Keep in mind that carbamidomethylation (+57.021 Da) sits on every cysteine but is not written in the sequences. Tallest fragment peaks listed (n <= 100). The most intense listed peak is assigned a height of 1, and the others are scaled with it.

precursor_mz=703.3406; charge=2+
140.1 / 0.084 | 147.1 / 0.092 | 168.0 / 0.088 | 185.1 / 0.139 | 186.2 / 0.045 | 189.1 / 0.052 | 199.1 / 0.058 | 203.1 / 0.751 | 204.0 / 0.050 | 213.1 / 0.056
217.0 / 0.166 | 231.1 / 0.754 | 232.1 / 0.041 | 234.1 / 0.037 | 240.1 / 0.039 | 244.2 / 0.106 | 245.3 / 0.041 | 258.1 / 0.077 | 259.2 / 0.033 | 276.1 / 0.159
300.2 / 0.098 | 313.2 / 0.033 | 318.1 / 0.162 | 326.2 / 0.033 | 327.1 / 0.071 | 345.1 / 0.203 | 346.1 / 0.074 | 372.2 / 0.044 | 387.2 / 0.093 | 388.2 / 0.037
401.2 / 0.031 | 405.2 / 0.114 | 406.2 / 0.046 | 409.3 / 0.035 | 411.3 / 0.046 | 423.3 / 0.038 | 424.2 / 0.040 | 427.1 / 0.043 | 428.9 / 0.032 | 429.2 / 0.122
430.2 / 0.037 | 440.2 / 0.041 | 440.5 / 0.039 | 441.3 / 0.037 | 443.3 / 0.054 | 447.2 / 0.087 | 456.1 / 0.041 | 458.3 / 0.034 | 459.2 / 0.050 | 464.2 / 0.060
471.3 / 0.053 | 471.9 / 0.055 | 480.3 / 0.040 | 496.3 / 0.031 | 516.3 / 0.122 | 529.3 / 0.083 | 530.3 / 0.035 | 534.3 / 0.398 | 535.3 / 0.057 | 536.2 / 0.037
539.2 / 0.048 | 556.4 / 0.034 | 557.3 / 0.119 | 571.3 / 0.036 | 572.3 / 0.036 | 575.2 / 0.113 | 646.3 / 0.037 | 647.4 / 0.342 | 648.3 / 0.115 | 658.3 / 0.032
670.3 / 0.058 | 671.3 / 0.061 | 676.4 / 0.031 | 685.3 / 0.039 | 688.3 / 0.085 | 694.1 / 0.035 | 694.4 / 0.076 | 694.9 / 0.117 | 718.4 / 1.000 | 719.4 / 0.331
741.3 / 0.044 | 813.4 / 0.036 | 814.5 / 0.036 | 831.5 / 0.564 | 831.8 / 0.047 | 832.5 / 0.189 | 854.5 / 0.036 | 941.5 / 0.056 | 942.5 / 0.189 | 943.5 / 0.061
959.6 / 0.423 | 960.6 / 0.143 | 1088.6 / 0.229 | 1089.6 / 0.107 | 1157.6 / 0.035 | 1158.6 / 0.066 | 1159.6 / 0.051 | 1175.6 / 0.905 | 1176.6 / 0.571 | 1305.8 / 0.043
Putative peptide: TESEQIAIEEEK [firm, 99%]
Modifications: none
Molecular formula: C58H96N14O26
Mass error: +3.3 ppm
Share of listed intensity explained: 74%
Bond coverage: 10 of 11
From protein: Small ribosomal subunit protein uS3 (rps3, A9A5I9)
Protein positions: 225-236
Neutral mass: 1404.667 Da
Order taken from the database: T1-E2
Fragment ions:
718.4: y6
1175.6: y10
231.1: b2
203.1: a2
1176.6: y10 isotope
831.5: y7
959.6: y8
534.3: y4
647.4: y5
719.4: y6 isotope
1088.6: y9
942.5: y8-NH3
318.1: b3
276.1: y2
960.6: y8 isotope
516.3: y4-H2O
429.2: b4-H2O
557.3: b5-H2O
648.3: y5 isotope
405.2: y3
575.2: b5
1089.6: y9 isotope
300.2: b3-H2O
387.2: y3-H2O
147.1: y1
447.2: b4
688.3: b6
258.1: y2-H2O
694.4: prec-H2O++
1158.6: y10-NH3
943.5: y8-NH3 isotope
671.3: b6-NH3
670.3: b6-H2O
535.3: y4 isotope
941.5: y8-H2O
213.1: b2-H2O
1159.6: y10-NH3 isotope
741.3: b7-H2O
480.3: y8++
814.5: y7-NH3
854.5: b8-H2O
813.4: y7-H2O
1157.6: y10-H2O

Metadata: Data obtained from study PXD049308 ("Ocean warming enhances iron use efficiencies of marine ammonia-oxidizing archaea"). The biological source of the sample is Nitrosopumilus maritimus SCM1. Sample conditions: strain: SCM1; material: whole cells; medium: trace metal clean medium with 1 mM ammonia. The enzyme used for digestion was trypsin. The instrument was Orbitrap Fusion. Fragment tolerance: 0.5 m/z.